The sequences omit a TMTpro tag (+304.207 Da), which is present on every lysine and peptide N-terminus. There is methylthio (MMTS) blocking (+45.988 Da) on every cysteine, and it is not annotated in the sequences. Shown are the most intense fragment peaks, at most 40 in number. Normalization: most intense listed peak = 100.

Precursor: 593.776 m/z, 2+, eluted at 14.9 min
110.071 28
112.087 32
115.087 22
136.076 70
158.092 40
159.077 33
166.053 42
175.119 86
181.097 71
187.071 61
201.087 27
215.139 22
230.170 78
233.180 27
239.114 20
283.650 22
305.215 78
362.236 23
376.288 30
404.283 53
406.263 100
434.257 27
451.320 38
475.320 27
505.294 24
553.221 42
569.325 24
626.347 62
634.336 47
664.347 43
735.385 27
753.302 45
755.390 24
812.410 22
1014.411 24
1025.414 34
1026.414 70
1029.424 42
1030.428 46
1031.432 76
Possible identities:
1. EAEQTCR (0.80)
Peak identities:
* 406.263 = a1
* 175.119 = y1
* 305.215 = cleaved tag
* 634.336 = b3
* 753.302 = y6
* 553.221 = y4
* 158.092 = y1-NH3
* 112.087 = immonium R-NH3
* 434.257 = b1
* 505.294 = b2

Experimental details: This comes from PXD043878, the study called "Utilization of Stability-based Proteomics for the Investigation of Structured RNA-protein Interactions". Organism of origin: Homo sapiens. The sample: strain: LNCaP; material: nuclear lysate. The sample was digested using trypsin. Instrument and fragmentation method: Orbitrap Exploris 480, HCD.